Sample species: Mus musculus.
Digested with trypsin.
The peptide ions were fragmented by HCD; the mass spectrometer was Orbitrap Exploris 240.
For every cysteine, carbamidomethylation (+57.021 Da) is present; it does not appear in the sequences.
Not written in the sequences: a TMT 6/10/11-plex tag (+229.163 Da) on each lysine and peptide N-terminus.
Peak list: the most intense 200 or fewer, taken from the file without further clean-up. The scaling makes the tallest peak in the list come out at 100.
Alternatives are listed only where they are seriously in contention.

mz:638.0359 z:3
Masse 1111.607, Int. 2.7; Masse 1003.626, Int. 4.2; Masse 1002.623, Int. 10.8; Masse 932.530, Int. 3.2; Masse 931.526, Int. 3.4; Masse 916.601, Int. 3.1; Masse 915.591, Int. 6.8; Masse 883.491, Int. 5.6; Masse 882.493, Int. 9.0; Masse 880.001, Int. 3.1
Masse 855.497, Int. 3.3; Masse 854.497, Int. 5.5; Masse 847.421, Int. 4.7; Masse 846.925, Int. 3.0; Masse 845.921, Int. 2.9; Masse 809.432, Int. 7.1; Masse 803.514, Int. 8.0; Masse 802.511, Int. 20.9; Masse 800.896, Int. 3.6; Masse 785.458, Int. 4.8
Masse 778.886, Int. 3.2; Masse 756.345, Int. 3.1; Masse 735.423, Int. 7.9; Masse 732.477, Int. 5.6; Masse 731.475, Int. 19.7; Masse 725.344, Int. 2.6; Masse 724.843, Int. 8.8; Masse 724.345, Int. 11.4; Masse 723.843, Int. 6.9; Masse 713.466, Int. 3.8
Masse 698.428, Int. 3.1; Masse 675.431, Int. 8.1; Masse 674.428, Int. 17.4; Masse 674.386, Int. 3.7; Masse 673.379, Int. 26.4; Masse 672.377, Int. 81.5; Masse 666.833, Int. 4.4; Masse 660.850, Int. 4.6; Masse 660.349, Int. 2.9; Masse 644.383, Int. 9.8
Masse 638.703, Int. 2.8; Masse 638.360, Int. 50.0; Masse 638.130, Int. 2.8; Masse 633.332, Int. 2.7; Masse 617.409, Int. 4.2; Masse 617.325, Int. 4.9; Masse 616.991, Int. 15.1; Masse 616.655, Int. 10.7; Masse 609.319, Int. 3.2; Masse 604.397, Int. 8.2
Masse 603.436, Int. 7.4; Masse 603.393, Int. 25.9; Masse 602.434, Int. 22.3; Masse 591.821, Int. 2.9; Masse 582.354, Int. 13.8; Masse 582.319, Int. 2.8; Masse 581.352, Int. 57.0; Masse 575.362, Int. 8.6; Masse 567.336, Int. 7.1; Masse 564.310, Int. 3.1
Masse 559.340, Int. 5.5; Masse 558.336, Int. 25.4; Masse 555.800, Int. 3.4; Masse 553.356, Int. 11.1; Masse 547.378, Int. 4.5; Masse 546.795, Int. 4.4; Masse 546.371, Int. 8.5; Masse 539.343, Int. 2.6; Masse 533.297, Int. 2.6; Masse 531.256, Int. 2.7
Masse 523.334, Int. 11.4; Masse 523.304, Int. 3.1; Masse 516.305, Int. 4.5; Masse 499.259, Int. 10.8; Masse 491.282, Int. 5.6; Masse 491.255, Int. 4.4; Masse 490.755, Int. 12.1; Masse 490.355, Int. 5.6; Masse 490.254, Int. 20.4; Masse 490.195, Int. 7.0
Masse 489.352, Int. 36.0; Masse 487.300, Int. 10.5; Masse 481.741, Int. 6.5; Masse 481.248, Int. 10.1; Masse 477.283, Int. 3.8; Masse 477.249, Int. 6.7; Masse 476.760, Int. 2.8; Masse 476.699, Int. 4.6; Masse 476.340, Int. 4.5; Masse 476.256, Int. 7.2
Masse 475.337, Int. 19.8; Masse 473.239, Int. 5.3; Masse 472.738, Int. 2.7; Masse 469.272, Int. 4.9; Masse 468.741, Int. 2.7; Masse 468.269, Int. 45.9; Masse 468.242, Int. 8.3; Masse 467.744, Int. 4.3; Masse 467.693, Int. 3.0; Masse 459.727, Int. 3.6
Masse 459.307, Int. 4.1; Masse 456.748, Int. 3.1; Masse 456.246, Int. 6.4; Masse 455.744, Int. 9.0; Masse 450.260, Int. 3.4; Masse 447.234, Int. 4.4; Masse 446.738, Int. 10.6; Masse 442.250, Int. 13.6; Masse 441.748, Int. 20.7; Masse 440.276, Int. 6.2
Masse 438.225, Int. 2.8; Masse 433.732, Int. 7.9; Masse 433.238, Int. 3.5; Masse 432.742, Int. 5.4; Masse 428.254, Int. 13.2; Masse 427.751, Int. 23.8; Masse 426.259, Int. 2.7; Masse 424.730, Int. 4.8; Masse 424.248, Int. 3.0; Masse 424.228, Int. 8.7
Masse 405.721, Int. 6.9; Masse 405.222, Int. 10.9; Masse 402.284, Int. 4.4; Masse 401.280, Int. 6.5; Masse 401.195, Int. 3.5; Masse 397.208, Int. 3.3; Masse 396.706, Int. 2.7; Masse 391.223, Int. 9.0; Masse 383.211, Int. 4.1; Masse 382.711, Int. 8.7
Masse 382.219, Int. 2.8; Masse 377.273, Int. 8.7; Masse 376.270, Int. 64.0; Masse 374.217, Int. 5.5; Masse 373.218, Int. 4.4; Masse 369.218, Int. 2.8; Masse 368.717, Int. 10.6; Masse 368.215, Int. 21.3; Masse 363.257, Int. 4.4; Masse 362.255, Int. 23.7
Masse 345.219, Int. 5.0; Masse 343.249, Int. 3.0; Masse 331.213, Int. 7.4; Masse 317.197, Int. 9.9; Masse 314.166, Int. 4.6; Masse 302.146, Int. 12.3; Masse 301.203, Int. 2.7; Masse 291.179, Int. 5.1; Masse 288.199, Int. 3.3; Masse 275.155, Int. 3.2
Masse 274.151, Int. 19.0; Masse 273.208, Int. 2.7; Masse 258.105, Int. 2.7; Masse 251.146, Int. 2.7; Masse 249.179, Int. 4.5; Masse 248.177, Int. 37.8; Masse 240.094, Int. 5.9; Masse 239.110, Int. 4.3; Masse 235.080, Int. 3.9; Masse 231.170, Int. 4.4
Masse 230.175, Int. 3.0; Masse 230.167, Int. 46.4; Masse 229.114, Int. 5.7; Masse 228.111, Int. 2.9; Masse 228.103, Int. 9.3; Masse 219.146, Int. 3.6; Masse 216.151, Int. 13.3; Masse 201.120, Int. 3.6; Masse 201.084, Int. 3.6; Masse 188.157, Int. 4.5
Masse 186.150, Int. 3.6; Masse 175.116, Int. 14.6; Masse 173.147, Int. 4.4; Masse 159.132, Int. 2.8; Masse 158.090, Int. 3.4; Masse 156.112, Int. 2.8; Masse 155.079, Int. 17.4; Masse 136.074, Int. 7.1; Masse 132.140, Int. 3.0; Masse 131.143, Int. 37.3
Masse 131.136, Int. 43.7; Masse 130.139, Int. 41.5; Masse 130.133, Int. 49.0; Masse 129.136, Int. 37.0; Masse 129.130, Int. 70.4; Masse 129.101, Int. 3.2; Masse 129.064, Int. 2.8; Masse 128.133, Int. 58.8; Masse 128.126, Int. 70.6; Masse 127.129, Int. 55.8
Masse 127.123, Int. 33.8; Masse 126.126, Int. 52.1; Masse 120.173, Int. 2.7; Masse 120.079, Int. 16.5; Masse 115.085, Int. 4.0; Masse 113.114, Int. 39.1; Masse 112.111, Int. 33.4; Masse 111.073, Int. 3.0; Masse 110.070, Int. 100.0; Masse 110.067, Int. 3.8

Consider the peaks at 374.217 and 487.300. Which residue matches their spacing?
A difference of 113.083 is observed; it matches leucine or isoleucine (L/I), residue mass 113.084.

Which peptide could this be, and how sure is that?
GSLANHTSIAELIK
Confidence in the match: confident
Other contenders: nothing close

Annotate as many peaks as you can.
110.07 [imm. H], 111.07 [imm. H isotope], 126.13 [reporter ion], 127.12 [reporter ion], 127.13 [reporter ion], 128.13 [reporter ion], 128.13 [reporter ion], 129.13 [reporter ion], 129.14 [reporter ion], 130.13 [reporter ion], 130.14 [reporter ion], 131.14 [reporter ion], 131.14 [reporter ion], 132.14 [reporter ion isotope], 230.17 [intact tag], 231.17 [intact tag isotope], 314.17 [IAE internal], 374.22 [b(2)], 376.27 [y(1)], 377.27 [y(1) isotope], 396.71 [b(6)-NH3++], 401.20 [SIAE internal], 405.22 [b(6)++], 405.72 [b(6)++ isotope], 446.74 [b(7)-H2O++], 447.23 [b(7)-NH3++], 455.74 [b(7)++], 456.25 [b(7)++ isotope], 456.75 [b(7)++ 2nd isotope], 459.31 [a(3)], 487.30 [b(3)], 489.35 [y(2)], 490.25 [b(8)-H2O++], 490.36 [y(2) isotope], 490.76 [b(8)-H2O++ isotope], 491.26 [b(8)-H2O++ 2nd isotope], 499.26 [b(8)++], 546.80 [b(9)-H2O++], 555.80 [b(9)++], 558.34 [b(4)], 559.34 [b(4) isotope], 602.43 [y(3)], 603.44 [y(3) isotope], 644.38 [a(5)], 672.38 [b(5)], 673.38 [b(5) isotope], 674.39 [b(5) 2nd isotope], 713.47 [y(4)-H2O], 731.48 [y(4)], 732.48 [y(4) isotope], 802.51 [y(5)], 803.51 [y(5) isotope], 809.43 [b(6)], 915.59 [y(6)], 916.60 [y(6) isotope], 1002.62 [y(7)], 1003.63 [y(7) isotope]

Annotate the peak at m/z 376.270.
m/z 376.270 is identified as y(1), representing the last residue (K), charge 1+.

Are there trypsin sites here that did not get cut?
There are none.